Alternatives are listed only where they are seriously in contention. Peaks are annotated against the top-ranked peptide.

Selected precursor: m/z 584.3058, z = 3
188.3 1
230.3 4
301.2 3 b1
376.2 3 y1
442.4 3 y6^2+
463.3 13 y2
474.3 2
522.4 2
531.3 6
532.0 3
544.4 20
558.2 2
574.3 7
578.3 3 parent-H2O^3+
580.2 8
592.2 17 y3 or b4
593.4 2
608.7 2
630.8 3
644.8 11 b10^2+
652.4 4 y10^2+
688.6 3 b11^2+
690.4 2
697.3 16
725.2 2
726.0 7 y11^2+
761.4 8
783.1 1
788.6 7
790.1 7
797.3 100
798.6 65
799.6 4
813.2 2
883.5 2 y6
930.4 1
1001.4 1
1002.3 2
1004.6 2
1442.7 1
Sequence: (tmt)-AFSGYLGPDESK(tmt) with a sodium ion in place of a proton (+21.982 Da); the site is not settled
Certainty: 0.90
Runners-up: n/a
Species: Mus musculus
Observed mass: 1749.896 Da

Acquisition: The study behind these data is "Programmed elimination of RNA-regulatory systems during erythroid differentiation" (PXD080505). Species listed for the study: Homo sapiens and Mus musculus. Conditions of this sample: material: sorted blood reticulocytes; method: TMT multiplexed, SPS-MS3 with FAIMS; fraction: BPRP fraction 07. The peptides result from digestion with trypsin. Precursors were fragmented using CID. MS2 resolution: low (0.5 m/z tolerance).